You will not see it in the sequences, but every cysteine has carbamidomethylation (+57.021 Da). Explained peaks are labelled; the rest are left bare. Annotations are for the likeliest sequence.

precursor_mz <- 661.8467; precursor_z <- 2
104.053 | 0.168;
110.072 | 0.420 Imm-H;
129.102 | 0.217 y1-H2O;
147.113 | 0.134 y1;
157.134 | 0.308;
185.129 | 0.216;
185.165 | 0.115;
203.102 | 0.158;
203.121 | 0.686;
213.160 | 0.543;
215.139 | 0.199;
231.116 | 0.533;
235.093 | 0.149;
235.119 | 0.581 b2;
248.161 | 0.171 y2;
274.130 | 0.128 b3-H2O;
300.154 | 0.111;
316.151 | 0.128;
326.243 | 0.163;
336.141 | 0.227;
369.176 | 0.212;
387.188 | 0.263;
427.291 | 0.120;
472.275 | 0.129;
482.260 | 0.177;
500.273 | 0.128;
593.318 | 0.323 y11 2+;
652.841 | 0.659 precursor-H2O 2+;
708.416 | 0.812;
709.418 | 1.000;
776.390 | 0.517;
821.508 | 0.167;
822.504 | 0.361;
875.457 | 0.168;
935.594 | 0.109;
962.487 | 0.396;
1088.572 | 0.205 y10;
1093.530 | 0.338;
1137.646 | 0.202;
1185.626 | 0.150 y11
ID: HPGGAEWLNLTK
How sure: probable, 90%
Chemical formula: C60H91N17O17 | Mass error: +0.7 ppm | Explained intensity: 25% | Source protein: Cytochrome b5-related protein (PSYICH_LOCUS10420, A0A9P0D0U0)

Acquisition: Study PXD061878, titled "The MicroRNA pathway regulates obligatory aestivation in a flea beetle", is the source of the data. Sample organism: Psylliodes chrysocephalus. Sample details: material: whole body, adult females (pool of 4). enzyme=trypsin. Instrument: Q Exactive (fragmentation by HCD).